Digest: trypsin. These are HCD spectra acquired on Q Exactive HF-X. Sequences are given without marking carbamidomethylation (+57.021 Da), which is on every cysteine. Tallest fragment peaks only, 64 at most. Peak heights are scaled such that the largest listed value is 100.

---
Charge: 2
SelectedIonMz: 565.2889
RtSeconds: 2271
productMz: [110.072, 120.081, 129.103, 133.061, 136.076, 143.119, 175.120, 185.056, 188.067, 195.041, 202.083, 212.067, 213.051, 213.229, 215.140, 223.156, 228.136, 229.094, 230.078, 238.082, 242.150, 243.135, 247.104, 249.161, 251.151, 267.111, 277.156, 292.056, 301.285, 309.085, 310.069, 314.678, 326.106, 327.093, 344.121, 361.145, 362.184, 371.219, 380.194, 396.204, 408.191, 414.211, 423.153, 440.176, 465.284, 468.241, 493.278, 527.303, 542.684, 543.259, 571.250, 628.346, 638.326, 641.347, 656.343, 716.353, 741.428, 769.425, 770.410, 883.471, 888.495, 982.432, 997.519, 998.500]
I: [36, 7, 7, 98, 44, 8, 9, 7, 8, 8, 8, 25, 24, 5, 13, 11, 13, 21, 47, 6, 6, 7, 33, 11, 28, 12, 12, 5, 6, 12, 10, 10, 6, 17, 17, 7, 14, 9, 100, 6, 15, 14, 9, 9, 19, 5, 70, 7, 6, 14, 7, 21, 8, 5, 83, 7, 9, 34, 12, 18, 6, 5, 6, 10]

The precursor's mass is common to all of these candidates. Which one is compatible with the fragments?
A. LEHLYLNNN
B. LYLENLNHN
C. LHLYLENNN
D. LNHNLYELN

Which one? A, LEHLYLNNN. The counts of b and y ions that match are 10 for A, 3 for B, 8 for C and 3 for D.

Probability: 99%
Peaks accounted for:
- 133.061: y1
- 247.104: y2
- 361.145: y3
- 243.135: b2
- 380.194: b3
- 493.278: b4
- 656.343: b5
- 769.425: b6
- 883.471: b7
- 997.519: b8
- 229.094: y2-H2O
- 230.078: y2-NH3
- 344.121: y3-NH3
- 362.184: b3-H2O
- 638.326: b5-H2O
- 215.140: a2
- 465.284: a4
- 628.346: a5
- 741.428: a6
- 223.156: HL-CO internal
- 228.136: LN internal
- 249.161: LY-CO internal
- 251.151: HL internal
- 267.111: EH internal
- 277.156: LY internal
- 527.303: HLYL internal
- 543.259: EHLY internal
- 110.072: immonium H
- 136.076: immonium Y